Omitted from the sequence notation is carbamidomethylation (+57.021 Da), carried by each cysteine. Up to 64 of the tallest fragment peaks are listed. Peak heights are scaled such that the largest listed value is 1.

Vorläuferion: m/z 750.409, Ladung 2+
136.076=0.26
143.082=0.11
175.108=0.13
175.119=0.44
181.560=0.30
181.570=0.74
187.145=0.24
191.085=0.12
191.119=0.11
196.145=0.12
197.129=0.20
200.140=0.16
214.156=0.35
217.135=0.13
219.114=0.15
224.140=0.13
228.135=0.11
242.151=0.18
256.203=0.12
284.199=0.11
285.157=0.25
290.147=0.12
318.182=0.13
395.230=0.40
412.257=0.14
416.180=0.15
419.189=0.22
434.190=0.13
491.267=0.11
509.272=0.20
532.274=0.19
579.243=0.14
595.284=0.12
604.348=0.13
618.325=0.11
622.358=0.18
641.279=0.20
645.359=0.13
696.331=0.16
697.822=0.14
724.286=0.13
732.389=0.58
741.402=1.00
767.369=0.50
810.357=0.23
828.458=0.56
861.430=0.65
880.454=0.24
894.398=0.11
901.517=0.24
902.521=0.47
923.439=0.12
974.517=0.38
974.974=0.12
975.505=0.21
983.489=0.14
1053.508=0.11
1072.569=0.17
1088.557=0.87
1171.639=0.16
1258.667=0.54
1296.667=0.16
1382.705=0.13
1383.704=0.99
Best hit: QLK[Acetyl]NLESLIEDR
Match confidence: very high
Elemental formula: C64H110N18O23; Monoisotopic mass: 1498.7991 Da; Bond coverage: 10 of 11; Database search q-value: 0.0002; Protein: Ubiquitin ligase-binding protein BUL2 (BUL2, Q03758); Taxon: Saccharomyces cerevisiae; Neutral mass: 1498.803 Da; Order not fixed by the main ion series: Q1-L2
Fragment annotation:
prec-H2O++: 741.402
y9: 1088.557
y7: 861.430
y6: 732.389
y10: 1258.667
y1: 175.119
b3-NH3: 395.230
y8: 974.517
a2: 214.156
int K[Acetyl]N: 285.157
y3: 419.189
b4-NH3: 509.272
y4: 532.274
b5-NH3: 622.358
b2: 242.151
int NL-CO: 200.140
b3: 412.257
y5: 645.359
b2-H2O: 224.140
y2: 290.147
int LK[Acetyl]-CO: 256.203
int LK[Acetyl]: 284.199
int NL: 228.135

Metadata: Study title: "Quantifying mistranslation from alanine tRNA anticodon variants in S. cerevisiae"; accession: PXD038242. Organism: Saccharomyces cerevisiae. Sample conditions: material: cells; medium: medium lacking leucine and uracil. Protease used: trypsin. Spectra were recorded on Orbitrap Eclipse using HCD fragmentation.